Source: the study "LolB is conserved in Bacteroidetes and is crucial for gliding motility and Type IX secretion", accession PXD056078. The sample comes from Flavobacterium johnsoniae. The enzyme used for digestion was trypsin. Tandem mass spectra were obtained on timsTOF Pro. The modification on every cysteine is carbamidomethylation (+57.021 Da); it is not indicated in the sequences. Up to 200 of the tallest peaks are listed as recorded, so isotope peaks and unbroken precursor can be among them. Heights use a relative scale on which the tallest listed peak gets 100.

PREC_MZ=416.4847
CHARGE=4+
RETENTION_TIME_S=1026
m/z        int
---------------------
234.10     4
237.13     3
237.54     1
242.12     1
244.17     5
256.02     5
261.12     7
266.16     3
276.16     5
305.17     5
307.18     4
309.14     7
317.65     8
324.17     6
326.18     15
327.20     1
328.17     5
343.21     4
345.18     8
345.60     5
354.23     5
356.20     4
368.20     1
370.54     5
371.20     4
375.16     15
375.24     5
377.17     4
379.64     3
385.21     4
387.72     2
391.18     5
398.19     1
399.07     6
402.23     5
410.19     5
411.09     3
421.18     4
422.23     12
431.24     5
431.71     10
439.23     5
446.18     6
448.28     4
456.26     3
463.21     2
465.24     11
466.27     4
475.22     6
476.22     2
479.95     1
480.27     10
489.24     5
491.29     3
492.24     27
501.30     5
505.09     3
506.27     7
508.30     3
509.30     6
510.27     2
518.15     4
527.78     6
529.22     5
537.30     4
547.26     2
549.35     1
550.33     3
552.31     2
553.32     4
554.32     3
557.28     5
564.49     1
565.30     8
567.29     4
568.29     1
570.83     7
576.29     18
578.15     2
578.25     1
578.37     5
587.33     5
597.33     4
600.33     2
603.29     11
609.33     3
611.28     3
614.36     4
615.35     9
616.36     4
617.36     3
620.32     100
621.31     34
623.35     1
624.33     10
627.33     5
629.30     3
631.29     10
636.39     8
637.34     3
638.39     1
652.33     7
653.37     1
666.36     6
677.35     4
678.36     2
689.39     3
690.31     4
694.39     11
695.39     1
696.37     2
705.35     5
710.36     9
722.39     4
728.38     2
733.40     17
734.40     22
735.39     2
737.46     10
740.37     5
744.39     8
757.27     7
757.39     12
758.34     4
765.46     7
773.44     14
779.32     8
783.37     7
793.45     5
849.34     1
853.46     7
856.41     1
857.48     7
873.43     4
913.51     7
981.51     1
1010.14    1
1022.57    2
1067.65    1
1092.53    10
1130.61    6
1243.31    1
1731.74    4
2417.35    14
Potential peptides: {"LALTHSALVHKTDEK": "confident"}
Modifications: none
Mass error: -0.2 ppm
Share of listed intensity explained: 23%
Bond coverage: 8 of 14
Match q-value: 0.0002
Source protein: Large ribosomal subunit protein bL35 (rpmI, A5FP03)
Protein positions: 42-56
Taxon: Flavobacterium johnsoniae
Observed mass: 1661.910 Da
Residues the ladder does not order: L1-S6, L8-V9
Peak identities:
276.16	y2
345.18	internal-KTD
391.18	y3
492.24	y4
506.27	b14(3+)
603.29	y5-NH3
620.32	y5
623.35	b6
624.33	y11-NH3(2+)
694.39	b7
695.39	b7 isotope
740.37	y6-NH3
757.39	y6
1022.57	y9-H2O